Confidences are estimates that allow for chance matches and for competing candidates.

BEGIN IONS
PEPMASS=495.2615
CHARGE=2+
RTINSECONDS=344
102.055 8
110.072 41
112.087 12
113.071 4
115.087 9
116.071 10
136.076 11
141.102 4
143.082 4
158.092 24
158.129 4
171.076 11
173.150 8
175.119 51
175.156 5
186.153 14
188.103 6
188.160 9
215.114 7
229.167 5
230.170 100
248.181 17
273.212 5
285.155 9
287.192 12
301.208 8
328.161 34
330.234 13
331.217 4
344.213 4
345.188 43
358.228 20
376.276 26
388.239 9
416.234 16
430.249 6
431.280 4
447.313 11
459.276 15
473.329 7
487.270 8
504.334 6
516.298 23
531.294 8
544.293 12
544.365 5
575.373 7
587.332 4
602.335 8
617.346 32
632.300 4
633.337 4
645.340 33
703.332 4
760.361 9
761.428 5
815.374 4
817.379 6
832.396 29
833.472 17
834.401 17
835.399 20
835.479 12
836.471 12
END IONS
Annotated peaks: 102.055 is Imm-E, 112.087 is Imm-R-NH3, 158.092 is y1-NH3, 175.119 is y1, 215.114 is y2-NH3, 230.170 is cleaved tag, 287.192 is b1, 328.161 is y3-NH3, 330.234 is a2, 345.188 is y3, 358.228 is b2, 431.280 is a3, 459.276 is b3, 516.298 is b4, 617.346 is a5, 632.300 is y6, 645.340 is b5, 703.332 is y7
Potential peptides:
  (+229.16)-GATGEP(+15.99)GR (0.75)
  another sequence or form (0.25)
Neutral mass: 988.508 Da

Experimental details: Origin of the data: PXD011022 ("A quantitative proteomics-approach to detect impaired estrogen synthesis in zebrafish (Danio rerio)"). Species: Danio rerio. Conditions of this sample: material: testis; time: 21 days exposure. Digestion enzyme: trypsin. Spectra from Q Exactive.